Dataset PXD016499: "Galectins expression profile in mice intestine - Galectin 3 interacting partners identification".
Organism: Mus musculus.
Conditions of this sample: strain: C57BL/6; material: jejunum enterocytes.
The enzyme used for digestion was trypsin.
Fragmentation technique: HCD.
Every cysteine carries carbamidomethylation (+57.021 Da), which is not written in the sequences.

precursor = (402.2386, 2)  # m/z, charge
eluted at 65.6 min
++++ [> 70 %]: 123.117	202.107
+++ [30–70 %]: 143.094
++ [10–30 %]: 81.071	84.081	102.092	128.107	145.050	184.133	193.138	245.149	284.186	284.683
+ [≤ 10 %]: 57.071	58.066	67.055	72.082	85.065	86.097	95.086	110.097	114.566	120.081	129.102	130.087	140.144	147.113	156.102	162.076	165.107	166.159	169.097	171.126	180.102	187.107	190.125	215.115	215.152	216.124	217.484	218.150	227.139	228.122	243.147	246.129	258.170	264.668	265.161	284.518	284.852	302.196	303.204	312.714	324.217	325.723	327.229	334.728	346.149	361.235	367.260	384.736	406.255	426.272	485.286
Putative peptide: not identified
Neutral mass: 802.463 Da